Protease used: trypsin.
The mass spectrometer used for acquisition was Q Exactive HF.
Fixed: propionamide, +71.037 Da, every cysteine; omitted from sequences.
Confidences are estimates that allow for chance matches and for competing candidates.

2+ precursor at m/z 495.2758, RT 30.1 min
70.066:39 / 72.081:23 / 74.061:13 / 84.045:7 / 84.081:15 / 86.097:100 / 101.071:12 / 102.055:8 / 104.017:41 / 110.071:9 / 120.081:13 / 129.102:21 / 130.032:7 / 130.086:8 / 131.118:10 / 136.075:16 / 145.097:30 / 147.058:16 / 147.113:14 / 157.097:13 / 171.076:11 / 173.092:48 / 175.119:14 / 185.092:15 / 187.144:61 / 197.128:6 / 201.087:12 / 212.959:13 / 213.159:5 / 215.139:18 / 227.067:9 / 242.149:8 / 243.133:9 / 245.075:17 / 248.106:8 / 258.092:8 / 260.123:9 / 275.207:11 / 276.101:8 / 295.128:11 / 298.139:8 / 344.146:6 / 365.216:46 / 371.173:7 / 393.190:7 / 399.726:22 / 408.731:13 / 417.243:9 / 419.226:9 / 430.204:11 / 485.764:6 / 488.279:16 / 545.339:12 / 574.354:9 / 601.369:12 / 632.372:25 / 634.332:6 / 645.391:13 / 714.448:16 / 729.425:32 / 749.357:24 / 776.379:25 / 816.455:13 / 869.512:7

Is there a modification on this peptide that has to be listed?
No, none.

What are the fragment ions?
147.113 = y1 +K, 417.243 = y4 +AQA, 488.279 = y5 +A, 601.369 = y6 +L, 714.448 = y7 +L, 276.101 = b2 +CT, 129.102 = y1-H2O, 130.086 = y1-NH3, 258.092 = b2-H2O, 371.173 = b3-H2O, 147.058 = a1, 248.106 = a2, 74.061 = imm T, 84.045 = imm Q-NH3, 84.081 = imm K-NH3, 86.097 = imm L/I, 101.071 = imm Q

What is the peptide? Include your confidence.
CTLLAAQAK [99%]

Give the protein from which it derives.
Rabankyrin-5 (ANKFY1, A0A3Q1MD15), residues 57 to 65.

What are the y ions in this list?
y1, y4, y5, y6 and y7.